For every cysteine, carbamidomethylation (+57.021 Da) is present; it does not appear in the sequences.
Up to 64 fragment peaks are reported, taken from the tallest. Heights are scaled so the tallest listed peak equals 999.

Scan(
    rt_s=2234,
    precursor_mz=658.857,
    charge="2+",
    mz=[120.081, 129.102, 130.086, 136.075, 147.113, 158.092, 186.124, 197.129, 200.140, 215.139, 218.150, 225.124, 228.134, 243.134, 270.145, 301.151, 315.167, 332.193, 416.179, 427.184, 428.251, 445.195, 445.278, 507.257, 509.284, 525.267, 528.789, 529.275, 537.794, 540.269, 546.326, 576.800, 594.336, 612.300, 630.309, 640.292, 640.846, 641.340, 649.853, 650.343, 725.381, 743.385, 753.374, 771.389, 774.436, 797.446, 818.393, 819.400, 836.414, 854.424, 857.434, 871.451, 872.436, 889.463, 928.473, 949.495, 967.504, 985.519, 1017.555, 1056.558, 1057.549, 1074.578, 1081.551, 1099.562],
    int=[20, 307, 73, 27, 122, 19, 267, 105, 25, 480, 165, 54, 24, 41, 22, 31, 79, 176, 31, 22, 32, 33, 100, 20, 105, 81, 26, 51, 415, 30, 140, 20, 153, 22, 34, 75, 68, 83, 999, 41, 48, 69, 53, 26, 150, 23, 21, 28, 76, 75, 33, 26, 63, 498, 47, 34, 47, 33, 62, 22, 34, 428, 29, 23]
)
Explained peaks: {"y1 +K": 147.113, "y2 +A": 218.150, "y3 +N": 332.193, "y4 +L": 445.278, "y5 +T": 546.326, "y7 +DL": 774.436, "y8 +D": 889.463, "y9 +K": 1017.555, "y9(2+)": 509.284, "y10 +G": 1074.578, "y10(2+)": 537.794, "y11(2+) +I": 594.336, "b2 +EI": 243.134, "b4 +GK": 428.251, "b7 +DDL": 771.389, "b8 +T": 872.436, "b9 +L": 985.519, "b10 +N": 1099.562, "y1-H2O": 129.102, "y1-NH3": 130.086, "y2-H2O": 200.140, "y3-NH3": 315.167, "y8-H2O": 871.451, "y10-NH3": 1057.549, "y10-H2O(2+)": 528.789, "y10-NH3(2+)": 529.275, "b2-H2O": 225.124, "b5-H2O": 525.267, "b6-H2O": 640.292, "b7-H2O": 753.374, "b8-H2O": 854.424, "b9-H2O": 967.504, "b10-H2O": 1081.551, "b11-H2O(2+)": 576.800, "a2": 215.139, "parent-H2O(2+)": 649.853, "parent-NH3(2+)": 650.343, "int(GK)": 186.124, "int(LN)": 228.134, "int(GKD)": 301.151, "int(GKDD)": 416.179, "int(DDLT)": 445.195}
Best hit: EIGKDDLTLNAK
Certainty: almost certain
Molecular formula: C56H97N15O21
Theoretical neutral mass: 1315.6983 Da
Backbone bonds with an ion: 10 of 11
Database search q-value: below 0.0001
Precursor neutral mass: 1315.699 Da
Order taken from the database: D6-L7

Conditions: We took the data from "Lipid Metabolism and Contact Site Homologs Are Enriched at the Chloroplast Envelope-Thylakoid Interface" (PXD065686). Sample species: Lathyrus oleraceus. Recorded for this sample: material: chloroplast membrane fraction; extract: sucrose gradient membrane fraction, in-gel tryptic digest. The protease used was trypsin. MS used: Orbitrap Eclipse.